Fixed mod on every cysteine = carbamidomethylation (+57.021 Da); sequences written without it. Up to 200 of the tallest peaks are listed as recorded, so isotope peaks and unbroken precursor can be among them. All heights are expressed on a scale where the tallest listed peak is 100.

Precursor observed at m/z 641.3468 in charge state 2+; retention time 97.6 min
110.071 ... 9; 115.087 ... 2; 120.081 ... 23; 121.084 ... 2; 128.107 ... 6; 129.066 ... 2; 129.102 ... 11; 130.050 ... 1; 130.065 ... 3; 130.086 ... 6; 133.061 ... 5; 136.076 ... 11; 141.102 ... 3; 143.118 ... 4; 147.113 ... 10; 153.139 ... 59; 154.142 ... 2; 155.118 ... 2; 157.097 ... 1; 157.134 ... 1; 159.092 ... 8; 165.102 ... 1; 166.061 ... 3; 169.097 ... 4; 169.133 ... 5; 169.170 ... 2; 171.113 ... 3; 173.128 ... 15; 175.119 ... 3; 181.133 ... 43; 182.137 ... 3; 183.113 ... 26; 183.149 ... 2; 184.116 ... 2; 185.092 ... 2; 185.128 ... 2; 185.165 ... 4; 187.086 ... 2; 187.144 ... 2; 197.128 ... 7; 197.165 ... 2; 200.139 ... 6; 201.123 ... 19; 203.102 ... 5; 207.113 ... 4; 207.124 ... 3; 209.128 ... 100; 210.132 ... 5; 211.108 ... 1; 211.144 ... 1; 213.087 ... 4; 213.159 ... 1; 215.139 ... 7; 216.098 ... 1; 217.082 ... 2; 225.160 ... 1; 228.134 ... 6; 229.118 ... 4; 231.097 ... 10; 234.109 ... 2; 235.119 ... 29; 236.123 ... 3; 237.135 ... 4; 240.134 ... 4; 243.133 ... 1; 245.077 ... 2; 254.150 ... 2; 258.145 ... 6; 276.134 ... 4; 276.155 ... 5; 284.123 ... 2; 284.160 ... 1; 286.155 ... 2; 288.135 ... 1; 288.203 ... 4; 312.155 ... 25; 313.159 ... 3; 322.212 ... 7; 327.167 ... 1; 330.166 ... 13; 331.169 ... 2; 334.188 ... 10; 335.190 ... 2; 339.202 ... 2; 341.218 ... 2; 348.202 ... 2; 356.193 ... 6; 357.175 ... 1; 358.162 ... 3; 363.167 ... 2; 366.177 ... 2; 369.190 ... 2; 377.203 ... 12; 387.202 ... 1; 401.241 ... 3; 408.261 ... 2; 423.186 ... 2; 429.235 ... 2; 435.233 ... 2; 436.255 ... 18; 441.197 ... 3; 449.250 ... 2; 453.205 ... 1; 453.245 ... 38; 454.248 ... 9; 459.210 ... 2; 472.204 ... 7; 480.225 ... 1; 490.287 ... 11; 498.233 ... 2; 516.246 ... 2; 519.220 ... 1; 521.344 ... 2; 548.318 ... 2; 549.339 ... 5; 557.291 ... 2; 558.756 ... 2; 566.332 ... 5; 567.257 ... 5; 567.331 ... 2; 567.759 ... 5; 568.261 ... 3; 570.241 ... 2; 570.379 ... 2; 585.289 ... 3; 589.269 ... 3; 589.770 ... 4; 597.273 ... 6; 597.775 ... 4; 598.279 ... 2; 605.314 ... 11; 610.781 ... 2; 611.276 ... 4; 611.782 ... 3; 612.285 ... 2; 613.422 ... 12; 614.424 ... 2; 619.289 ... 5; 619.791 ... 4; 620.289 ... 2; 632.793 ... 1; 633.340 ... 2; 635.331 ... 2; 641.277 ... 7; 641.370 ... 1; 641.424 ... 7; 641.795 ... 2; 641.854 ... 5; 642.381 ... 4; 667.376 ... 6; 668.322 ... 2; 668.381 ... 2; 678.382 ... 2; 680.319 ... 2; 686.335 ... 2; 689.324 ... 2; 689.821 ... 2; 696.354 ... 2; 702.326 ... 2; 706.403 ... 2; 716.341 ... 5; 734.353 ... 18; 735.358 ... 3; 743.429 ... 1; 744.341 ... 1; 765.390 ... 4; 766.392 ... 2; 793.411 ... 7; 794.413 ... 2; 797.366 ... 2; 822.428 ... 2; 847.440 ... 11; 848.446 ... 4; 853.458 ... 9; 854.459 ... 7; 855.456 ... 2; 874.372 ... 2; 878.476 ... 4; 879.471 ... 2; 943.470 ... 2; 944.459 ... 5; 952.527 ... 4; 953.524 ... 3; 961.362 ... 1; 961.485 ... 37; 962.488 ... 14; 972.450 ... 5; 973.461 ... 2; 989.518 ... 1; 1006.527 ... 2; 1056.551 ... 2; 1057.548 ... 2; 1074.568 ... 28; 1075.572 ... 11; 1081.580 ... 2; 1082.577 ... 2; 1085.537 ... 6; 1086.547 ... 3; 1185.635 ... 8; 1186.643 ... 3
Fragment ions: 356.193 (y3), 453.245 (y4), 566.332 (y5), 667.376 (y6), 853.458 (y7), 952.527 (y8), 201.123 (b2), 330.166 (b3), 429.235 (b4), 435.233 (y4-H2O), 548.318 (y5-H2O), 183.113 (b2-H2O), 312.155 (b3-H2O), 173.128 (a2), 401.241 (a4), 334.188 (int. PHV), 348.202 (int. LPH), 369.190 (int. VWT-H2O), 387.202 (int. VWT), 449.250 (int. TLPH), 516.246 (int. TEVW), 110.071 (immonium H), 159.092 (immonium W), 184.116 (b2-H2O isotope), 313.159 (b3-H2O isotope), 331.169 (b3 isotope), 335.190 (int. PHV isotope), 454.248 (y4 isotope), 567.331 (y5 isotope), 668.381 (y6 isotope), 854.459 (y7 isotope), 855.456 (y7 2nd isotope), 953.524 (y8 isotope)
Sequence: VTEVWTLPHVT
Confidence in the match: high, 99%
Other candidates: none
Elemental formula: C60H92N14O17 | Precursor mass error: +2.0 ppm | Matched intensity: 21% | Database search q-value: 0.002 | Protein: Retinol-binding protein 3 (RBP3, P12661) | Protein positions: 818-828 | Precursor neutral mass: 1280.679 Da | Stretches of unproven order: V1-T2, H9-T11

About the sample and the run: The material is from Bos taurus. Experimental condition: material: rod outer segment membranes. The peptides come from proteins digested with trypsin. Fragmentation: HCD; instrument: Orbitrap Exploris 480.